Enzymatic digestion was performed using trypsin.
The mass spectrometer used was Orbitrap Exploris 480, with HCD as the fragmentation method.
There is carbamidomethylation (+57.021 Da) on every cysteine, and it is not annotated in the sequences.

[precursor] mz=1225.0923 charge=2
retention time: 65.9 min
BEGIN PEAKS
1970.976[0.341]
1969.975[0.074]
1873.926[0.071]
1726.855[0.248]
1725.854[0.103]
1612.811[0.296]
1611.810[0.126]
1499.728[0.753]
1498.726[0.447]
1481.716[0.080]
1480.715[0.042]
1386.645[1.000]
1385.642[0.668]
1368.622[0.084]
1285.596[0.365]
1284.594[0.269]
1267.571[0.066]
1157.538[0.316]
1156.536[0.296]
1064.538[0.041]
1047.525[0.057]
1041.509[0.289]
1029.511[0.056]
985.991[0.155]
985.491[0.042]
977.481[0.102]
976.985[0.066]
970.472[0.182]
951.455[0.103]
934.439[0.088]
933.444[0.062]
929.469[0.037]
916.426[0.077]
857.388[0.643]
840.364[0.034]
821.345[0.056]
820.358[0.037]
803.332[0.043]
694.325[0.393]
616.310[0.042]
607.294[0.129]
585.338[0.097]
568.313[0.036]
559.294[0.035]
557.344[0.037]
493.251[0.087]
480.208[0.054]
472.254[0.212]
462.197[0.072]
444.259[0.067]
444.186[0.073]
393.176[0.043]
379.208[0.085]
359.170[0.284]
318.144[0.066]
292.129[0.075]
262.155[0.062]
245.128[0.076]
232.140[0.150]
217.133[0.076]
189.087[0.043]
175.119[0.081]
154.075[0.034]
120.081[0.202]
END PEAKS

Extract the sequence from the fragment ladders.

A neutral mass of 2448.170 Da follows from the precursor at m/z 1225.0923 with charge 2+.

y series | from C-terminus | start H2O + H+ (19.018):
y1 175.119: +156.101 = R
y2 232.140: +57.021 = G
y3 379.208: +147.068 = F
y4 493.251: +114.043 = N
y5 607.294: +114.043 = N
y6 694.325: +87.031 = S
y7 857.388: +163.063 = Y
y8 970.472: +113.084 = L/I
y9 1041.509: +71.037 = A
y10 1156.536: +115.027 = D
y11 1284.594: +128.058 = Q
y12 1385.642: +101.048 = T
y13 1498.726: +113.084 = L/I
y14 1611.810: +113.084 = L/I
y15 1725.854: +114.044 = N
y17 1969.975: +244.121 = possibly F + P, or L/I + M
How far from the last y ion to MH+? 479.20 = a stretch of undetermined residues

b-ion ladder, read starting at the N-terminus, from a single proton (1.007):
b2 189.087: +188.080 = possibly G + M, or S + T
b4 393.176: +204.089 = possibly F + G
b5 480.208: +87.032 = S
b ion 951.455: +471.247 = a stretch of undetermined residues
b ion 1064.538: +113.083 = L/I

These singly charged ions give only part of the sequence: (188.080 Da)(204.089 Da)S(244.121 Da)NLLTQDALYSNNFGR. Any L could be I.

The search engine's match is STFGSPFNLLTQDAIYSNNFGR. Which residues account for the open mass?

Gap 188.080 -> ST (188.080)
Gap 204.089 -> FG (204.090)
Gap 244.121 -> PF (244.121)
Whole peptide: calculated 2448.171 Da, measured 2448.170.

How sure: near certain
Peak identities: imm F at 120.081 | y_1 at 175.119 | b_2 at 189.087 | int(PF-CO) at 217.133 | y_2 at 232.140 | int(PF) at 245.128 | int(FGS) at 292.129 | b_3-H2O at 318.144 | int(PFN) at 359.170 | y_3 at 379.208 | b_4 at 393.176 | b_5-H2O at 462.197 | int(PFNL) at 472.254 | b_5 at 480.208 | y_4 at 493.251 | int(PFNLL) at 585.338 | y_5 at 607.294 | y_6 at 694.325 | b_8-H2O at 820.358 | b_8-NH3 at 821.345 | y_7-NH3 at 840.364 | y_7 at 857.388 | b_9-H2O at 933.444 | b_9 at 951.455 | y_8 at 970.472 | y_17-NH3(2+) at 976.985 | y_17-NH3(2+)+i at 977.481 | y_17(2+) at 985.491 | y_9 at 1041.509 | b_10 at 1064.538 | y_10 at 1156.536 | y_10+i at 1157.538 | y_11-NH3 at 1267.571 | y_11 at 1284.594 | y_11+i at 1285.596 | y_12-NH3 at 1368.622 | y_12 at 1385.642 | y_12+i at 1386.645 | y_13-H2O at 1480.715 | y_13 at 1498.726 | y_13+i at 1499.728 | y_14 at 1611.810 | y_15 at 1725.854 | y_17 at 1969.975